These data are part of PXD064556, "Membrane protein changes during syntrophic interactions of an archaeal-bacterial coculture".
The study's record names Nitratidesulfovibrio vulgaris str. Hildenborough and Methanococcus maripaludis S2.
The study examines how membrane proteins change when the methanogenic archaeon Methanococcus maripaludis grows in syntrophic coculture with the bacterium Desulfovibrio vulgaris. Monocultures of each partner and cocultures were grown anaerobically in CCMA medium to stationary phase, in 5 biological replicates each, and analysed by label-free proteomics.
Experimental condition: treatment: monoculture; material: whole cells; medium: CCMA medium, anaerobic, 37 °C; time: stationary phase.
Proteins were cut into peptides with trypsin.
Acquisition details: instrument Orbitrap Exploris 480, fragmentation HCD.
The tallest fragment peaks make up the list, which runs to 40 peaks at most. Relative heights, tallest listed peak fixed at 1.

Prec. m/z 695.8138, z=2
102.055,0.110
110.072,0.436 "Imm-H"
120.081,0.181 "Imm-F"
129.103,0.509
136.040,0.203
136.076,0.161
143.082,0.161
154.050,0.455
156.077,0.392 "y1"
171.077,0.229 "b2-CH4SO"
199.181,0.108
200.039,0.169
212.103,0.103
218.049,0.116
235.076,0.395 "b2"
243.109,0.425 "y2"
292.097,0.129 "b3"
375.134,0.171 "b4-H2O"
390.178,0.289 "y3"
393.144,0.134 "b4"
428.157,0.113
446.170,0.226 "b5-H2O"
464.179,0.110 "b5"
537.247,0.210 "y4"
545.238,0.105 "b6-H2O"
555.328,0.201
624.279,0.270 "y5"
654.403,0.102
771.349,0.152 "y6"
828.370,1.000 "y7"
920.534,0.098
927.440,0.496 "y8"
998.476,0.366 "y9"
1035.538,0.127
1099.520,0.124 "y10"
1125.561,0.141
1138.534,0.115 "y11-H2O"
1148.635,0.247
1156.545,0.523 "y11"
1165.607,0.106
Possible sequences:
1. SM[Oxidation]GTAVGFSFFSH [99%]
Modifications: oxidation on M2
Calculated mass: 1389.6023 Da
Mass error: +7.7 ppm
Explained intensity: 67%
Bond coverage: 11 of 12
Species: Methanococcus maripaludis
Cleavage: one end was not made by the enzyme